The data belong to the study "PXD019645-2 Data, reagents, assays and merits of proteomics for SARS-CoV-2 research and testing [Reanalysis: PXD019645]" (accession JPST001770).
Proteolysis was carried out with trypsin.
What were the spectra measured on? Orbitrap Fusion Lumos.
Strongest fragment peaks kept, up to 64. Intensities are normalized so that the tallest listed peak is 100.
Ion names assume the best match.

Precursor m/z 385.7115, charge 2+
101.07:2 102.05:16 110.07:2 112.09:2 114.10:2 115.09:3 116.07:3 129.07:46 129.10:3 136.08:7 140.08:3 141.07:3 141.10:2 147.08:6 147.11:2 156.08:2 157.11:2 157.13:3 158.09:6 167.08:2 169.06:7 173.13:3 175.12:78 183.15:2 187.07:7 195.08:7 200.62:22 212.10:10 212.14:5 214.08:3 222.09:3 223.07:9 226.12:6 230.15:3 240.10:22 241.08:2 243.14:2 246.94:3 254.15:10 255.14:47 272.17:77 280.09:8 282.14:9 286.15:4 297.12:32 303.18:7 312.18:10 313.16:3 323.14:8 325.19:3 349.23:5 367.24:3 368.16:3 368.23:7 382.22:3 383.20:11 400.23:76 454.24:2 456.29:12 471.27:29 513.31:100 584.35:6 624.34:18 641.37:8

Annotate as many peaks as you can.
* 101.07 = Imm-Q
* 102.05 = a1
* 112.09 = Imm-R-NH3
* 157.11 = y1-H2O
* 158.09 = y1-NH3
* 169.06 = b2-H2O
* 175.12 = y1
* 187.07 = b2
* 282.14 = b3-H2O
* 286.15 = y2-NH3
* 303.18 = y2
* 382.22 = y3-H2O
* 383.20 = y3-NH3
* 400.23 = y3
* 454.24 = y4-NH3
* 471.27 = y4
* 584.35 = y5
* 624.34 = y6-NH3
* 641.37 = y6

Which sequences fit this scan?
EGLAPQR
Match probability: 99%
Not ruled out: none in contention